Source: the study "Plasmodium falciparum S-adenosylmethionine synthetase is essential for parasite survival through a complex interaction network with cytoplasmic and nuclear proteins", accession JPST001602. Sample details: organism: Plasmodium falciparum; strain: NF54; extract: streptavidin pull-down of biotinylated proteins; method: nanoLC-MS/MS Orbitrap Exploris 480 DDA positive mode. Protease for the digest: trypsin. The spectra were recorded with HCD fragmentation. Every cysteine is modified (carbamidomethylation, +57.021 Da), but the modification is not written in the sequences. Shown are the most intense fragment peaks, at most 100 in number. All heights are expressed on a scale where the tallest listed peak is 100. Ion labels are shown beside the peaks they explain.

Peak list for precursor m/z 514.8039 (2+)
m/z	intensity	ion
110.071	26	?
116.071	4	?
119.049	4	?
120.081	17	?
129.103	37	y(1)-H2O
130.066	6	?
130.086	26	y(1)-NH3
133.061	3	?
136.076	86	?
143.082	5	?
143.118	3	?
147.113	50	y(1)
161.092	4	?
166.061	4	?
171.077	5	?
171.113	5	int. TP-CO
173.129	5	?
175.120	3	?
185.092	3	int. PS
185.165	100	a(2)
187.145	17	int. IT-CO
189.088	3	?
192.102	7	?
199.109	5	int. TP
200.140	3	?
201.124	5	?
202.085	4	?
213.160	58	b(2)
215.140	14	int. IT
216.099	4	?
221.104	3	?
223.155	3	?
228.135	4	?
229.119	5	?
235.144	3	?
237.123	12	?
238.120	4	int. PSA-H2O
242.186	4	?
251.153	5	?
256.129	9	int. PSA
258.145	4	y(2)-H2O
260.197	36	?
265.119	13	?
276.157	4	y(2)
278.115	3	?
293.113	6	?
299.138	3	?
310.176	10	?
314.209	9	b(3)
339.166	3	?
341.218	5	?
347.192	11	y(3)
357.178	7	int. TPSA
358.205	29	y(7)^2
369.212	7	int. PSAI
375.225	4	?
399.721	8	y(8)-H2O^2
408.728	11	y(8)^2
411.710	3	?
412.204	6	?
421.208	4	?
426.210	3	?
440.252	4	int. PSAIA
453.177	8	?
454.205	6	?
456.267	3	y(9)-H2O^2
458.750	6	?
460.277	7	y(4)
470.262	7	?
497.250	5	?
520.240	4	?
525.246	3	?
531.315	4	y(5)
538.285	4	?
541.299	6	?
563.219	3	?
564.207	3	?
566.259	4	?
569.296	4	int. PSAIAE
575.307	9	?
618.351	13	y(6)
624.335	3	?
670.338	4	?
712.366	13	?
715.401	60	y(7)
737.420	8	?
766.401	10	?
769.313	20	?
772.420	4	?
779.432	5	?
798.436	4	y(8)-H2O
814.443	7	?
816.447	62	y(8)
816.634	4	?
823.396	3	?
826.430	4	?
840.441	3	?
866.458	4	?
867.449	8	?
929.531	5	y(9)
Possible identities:
1. VITPSAIAEK | 99%
PTMs: none; Calculated mass: 1027.5914 Da; Matched intensity: 53%; Cleavages seen: 9 of 9; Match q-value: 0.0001